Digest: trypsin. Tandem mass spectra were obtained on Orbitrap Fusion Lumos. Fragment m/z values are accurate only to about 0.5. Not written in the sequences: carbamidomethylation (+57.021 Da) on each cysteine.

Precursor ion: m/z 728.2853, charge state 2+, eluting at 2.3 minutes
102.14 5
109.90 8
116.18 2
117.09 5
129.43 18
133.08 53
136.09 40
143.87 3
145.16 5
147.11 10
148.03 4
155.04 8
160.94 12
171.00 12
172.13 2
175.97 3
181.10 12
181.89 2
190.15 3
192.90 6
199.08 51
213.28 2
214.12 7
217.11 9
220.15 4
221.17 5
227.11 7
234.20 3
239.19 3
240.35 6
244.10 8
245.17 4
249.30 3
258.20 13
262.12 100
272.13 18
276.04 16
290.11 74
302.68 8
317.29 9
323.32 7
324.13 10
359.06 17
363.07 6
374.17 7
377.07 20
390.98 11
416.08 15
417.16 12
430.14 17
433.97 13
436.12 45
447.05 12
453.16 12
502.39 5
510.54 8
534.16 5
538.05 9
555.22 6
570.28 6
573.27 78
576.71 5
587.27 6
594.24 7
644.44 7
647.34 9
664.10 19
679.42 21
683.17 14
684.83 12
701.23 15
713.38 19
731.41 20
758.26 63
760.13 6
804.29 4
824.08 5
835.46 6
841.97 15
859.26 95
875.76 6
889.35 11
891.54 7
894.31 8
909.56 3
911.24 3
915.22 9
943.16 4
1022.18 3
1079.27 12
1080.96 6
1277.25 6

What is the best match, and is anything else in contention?
CESGYTGQHCEK
Estimated confidence: 99%

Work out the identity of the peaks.
109.90,Imm-H
133.08,a1
136.09,Imm-Y
147.11,y1
258.20,y2-18
262.12,a2
272.13,b2-18
276.04,y2
290.11,b2
359.06,b3-18
377.07,b3
416.08,b4-18
430.14,y7^2
433.97,b4
436.12,y3
555.22,y4-18
573.27,y4
683.17,y5-18
701.23,y5
758.26,y6
859.26,y7
1079.27,y9

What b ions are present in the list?
b2, b3 and b4.

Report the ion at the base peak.
The signal at m/z 262.12 corresponds to a2, namely the first 2 residues (CE), charge 1+, minus CO.

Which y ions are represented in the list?
y1, y2, y3, y4, y5, y6, y7 and y9.